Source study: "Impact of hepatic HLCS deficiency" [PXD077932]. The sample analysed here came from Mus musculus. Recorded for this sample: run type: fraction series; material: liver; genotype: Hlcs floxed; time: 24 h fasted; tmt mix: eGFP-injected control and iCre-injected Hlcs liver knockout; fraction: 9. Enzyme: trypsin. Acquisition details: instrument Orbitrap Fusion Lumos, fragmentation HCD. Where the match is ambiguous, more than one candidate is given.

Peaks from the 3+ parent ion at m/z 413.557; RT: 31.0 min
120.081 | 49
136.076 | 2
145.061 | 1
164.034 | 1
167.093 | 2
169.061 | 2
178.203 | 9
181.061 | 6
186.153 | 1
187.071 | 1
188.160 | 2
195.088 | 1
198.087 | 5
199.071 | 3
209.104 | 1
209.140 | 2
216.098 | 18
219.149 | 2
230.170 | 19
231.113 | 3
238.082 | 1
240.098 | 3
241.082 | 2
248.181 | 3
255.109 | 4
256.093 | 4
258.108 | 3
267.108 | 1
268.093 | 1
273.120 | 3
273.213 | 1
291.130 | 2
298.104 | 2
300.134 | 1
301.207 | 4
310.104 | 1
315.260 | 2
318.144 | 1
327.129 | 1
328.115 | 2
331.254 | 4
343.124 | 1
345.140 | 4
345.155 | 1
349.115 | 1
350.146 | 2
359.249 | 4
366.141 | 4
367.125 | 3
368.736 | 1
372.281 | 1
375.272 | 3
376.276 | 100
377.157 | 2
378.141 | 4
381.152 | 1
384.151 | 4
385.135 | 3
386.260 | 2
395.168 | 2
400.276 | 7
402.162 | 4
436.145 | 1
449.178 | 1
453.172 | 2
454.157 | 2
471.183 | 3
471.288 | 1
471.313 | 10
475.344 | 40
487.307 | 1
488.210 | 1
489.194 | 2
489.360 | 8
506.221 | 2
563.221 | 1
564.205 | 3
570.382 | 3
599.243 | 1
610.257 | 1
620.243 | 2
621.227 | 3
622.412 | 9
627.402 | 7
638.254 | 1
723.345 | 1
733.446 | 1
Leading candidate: SQEGSQFVK(tmt)
Chance of being right: 99%
Modified residues: a TMT 6/10/11-plex tag on K9
Calculated monoisotopic mass: 1237.6506 Da
Explained intensity: 66%
Bonds covered: 7 of 8
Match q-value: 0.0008
Protein match: Eukaryotic peptide chain release factor subunit 1 (Etf1, Q8BWY3)
Taxon: Mus musculus
Order not fixed by the main ion series: S1-Q2
Interpreted peaks: F immonium 120.081, int(GS) 145.061, int(EG-H2O) 169.061, int(EG) 187.071, b2-H2O 198.087, b2-NH3 199.071, b2 216.098, tag ion 230.170, int(QE-H2O) 240.098, int(GSQ-H2O) 255.109, int(QE) 258.108, int(GSQ) 273.120, b3-H2O 327.129, b3-NH3 328.115, b3 345.140, y1-NH3 359.249, y1 376.276, b4-H2O 384.151, b4-NH3 385.135, b4 402.162, b5-H2O 471.183, y2 475.344, b5 489.194, b6-H2O 599.243, y3 622.412, y4-NH3 733.446